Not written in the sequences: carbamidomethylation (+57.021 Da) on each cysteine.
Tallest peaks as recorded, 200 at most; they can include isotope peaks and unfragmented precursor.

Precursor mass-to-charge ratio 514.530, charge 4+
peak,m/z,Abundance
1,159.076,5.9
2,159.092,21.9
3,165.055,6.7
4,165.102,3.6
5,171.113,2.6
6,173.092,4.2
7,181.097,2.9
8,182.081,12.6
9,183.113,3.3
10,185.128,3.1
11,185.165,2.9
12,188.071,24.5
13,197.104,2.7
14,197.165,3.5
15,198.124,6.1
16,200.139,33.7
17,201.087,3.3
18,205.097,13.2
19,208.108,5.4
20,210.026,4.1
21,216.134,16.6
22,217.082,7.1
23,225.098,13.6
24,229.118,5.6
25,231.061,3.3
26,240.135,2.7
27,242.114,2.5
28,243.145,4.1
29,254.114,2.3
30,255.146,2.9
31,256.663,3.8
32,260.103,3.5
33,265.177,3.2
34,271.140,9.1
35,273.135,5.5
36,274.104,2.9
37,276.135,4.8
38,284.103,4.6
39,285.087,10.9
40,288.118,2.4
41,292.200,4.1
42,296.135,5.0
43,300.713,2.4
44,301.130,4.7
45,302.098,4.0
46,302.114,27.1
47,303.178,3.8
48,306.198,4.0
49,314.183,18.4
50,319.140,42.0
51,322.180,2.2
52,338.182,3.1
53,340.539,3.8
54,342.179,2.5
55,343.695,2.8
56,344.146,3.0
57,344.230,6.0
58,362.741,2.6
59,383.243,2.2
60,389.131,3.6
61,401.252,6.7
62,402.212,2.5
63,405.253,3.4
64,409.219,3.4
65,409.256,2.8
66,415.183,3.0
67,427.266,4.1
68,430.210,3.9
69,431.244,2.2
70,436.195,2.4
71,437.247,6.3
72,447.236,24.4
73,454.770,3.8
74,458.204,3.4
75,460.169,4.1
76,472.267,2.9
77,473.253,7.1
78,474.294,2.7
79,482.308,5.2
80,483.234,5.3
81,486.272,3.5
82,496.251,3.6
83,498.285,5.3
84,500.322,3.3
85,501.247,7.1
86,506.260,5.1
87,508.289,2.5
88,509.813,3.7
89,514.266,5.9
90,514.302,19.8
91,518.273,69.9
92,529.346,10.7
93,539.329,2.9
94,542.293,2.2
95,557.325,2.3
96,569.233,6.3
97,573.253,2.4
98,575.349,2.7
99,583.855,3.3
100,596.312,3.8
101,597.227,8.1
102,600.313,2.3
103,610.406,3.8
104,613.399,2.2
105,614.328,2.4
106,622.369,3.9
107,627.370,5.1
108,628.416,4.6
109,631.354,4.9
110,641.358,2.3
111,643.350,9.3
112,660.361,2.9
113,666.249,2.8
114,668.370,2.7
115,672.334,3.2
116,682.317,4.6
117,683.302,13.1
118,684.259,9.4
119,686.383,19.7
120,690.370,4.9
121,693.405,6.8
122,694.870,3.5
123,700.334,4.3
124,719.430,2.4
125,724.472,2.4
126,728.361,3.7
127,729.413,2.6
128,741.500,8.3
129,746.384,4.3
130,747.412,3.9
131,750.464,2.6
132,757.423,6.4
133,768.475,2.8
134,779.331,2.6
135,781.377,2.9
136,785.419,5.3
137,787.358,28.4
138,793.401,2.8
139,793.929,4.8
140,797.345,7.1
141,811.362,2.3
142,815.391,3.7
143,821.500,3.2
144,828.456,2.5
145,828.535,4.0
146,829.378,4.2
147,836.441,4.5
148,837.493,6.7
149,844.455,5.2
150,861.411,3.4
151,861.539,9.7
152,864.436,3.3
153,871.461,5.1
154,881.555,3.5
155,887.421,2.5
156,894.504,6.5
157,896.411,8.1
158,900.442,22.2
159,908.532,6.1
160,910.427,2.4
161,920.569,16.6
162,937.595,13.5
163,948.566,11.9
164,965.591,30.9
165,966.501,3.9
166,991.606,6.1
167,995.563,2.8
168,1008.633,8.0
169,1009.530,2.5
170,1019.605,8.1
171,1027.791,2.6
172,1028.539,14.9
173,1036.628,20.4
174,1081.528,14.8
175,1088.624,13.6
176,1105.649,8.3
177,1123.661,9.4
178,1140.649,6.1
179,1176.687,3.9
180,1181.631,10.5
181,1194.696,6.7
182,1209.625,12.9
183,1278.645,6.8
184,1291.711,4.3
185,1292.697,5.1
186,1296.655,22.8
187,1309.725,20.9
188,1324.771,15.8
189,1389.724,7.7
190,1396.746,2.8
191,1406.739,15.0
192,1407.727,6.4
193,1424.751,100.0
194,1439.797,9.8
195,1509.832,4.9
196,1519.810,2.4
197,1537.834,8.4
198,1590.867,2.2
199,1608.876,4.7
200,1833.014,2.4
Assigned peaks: 159.076 int. AS, 159.092 W immonium, 185.128 int. IA, 197.104 int. SH-CO, 198.124 b2-H2O, 200.139 int. AK, 205.097 y1, 216.134 b2, 225.098 int. SH, 229.118 int. DI, 231.061 int. DD, 243.145 int. KN, 256.663 b5-NH3²⁺, 265.177 b5²⁺, 274.104 int. SAD, 296.135 int. SHA, 301.130 y2-H2O, 302.098 int. ADD, 302.114 y2-NH3, 306.198 b6-NH3²⁺, 314.183 int. AKN, 319.140 y2, 338.182 int. ISH, 344.146 int. DDI, 344.230 b3, 362.741 b7-NH3²⁺, 383.243 b4-H2O, 389.131 int. SADD, 401.252 b4, 409.219 int. ISHA, 415.183 int. ADDI, 427.266 int. IAKN, 430.210 y3-NH3, 437.247 b13³⁺, 447.236 y3, 474.294 b9-H2O²⁺, 501.247 y4-NH3, 509.813 b10-H2O²⁺, 518.273 y4, 529.346 b5, 610.406 b6-H2O, 614.328 y5-NH3, 628.416 b6, 631.354 y5, 724.472 b7-NH3, 741.500 b7, 746.384 y6, 828.535 b8, 861.411 y7, 937.595 a9, 948.566 b9-NH3, 965.591 b9, 1008.633 a10, 1019.605 b10-NH3, 1036.628 b10, 1105.649 b11-H2O, 1123.661 b11, 1176.687 b12-H2O, 1194.696 b12, 1291.711 b13-H2O, 1292.697 b13-NH3, 1309.725 b13, 1406.739 b14-H2O, 1424.751 b14, 1509.832 a15, 1537.834 b15, 1590.867 b16-H2O, 1608.876 b16, 1833.014 b18-H2O
Best hit: KSKGKVISHASADDIAKNW
Confidence: 0.99
Runners-up: none
Matched intensity: 50%
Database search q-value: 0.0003
Taxon: Caenorhabditis elegans

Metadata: The sample is from Caenorhabditis elegans. Experimental condition: strain: syp-4::ha(ie29); gfp::cosa-1(meIs8); genotype: HA-tagged SYP-4, GFP-tagged COSA-1; material: meiotic nuclei from germline; time: young adult (48 hours after L1); medium: peptone-enriched nematode growth medium with E. coli OP50; treatment: bait: anti-HA antibody (SYP-4::HA); extract: anti-HA immunoprecipitation, in-gel digestion. Peptides were produced with chymotrypsin as the protease.